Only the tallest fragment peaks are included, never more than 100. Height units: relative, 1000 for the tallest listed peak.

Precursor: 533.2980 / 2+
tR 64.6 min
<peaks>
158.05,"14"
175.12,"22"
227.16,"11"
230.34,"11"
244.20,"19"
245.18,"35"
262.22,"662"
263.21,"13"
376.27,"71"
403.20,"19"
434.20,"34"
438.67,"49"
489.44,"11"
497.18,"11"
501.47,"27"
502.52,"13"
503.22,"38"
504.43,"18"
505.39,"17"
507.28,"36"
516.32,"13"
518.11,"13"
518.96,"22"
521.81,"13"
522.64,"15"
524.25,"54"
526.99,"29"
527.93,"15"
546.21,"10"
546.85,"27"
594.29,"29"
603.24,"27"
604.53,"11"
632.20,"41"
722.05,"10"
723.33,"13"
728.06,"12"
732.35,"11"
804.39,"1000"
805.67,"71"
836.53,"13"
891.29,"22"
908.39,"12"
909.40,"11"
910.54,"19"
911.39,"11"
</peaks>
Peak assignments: {"y1": 175.12, "y2-NH3": 245.18, "y2": 262.22, "precursor-H2O++": 524.25, "b6": 804.39, "b7": 891.29}
Assignment: (+229.16)-GFVVGDSR 95%
Mods: a TMT 6/10/11-plex tag on the N-terminus
Chemical formula: C44[13C]4H77N12[15N]O14
Monoisotopic mass: 1064.5817 Da
Error: -0.3 ppm
Intensity explained: 68%
Backbone bonds with an ion: 2 of 7

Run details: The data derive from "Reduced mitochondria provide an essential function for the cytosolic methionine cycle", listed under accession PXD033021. The biological source of the sample is Paratrimastix pyriformis. The sample: material: cells; tmt channels: differential centrifugation subcellular fractions (LOPIT). Proteolysis was carried out with trypsin. The instrument was Orbitrap Fusion, and the fragmentation method was CID. Expect fragment mass errors of up to 0.5 m/z.